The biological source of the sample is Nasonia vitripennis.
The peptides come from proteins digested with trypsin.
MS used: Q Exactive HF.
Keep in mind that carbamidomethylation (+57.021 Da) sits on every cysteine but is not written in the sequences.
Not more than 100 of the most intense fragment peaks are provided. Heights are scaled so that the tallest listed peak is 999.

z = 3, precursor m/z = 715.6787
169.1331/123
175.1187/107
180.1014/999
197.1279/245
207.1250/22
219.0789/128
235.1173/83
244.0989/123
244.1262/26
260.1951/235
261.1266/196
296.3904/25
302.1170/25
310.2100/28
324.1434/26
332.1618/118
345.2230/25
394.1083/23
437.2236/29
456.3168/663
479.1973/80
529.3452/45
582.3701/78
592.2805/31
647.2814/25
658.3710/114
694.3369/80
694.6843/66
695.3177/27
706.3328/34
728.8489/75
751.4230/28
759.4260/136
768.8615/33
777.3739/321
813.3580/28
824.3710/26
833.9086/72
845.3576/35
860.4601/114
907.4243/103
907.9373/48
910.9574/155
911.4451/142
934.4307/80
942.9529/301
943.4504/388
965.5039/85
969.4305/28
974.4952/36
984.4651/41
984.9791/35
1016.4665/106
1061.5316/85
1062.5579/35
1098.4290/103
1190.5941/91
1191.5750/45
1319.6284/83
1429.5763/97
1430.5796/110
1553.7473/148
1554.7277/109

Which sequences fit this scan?
LM[+15.9949]AM[+15.9949]IPHEESNTTSDPVIK, 0.99

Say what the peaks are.
* 197.13 = b2-64
* 207.13 = int. PH-28
* 219.08 = int. M[+15.9949]A
* 235.12 = int. PH
* 260.20 = y2
* 261.13 = b2
* 310.21 = int. PVI
* 332.16 = b3
* 456.32 = y4
* 479.20 = b4
* 592.28 = b5
* 658.37 = y6
* 728.85 = y13^2
* 759.43 = y7
* 768.86 = y14-17^2
* 777.37 = y14^2
* 833.91 = y15^2
* 845.36 = b15^2
* 860.46 = y8
* 907.42 = y16^2
* 910.96 = y17-64^2
* 942.95 = y17^2
* 943.45 = y17^2+i
* 984.47 = y18-64^2
* 1016.47 = y18^2
* 1061.53 = y10
* 1190.59 = y11
* 1319.63 = y12
* 1553.75 = y14

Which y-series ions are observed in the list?
y2, y4, y6, y7, y8, y10, y11, y12, y13, y14, y15, y16, y17 and y18.

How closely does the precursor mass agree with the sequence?
Computed m/z 715.6783, giving +0.6 ppm error.

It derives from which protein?
Achaete scute target 1 (A0A7M7QZ20), residues 391 to 409.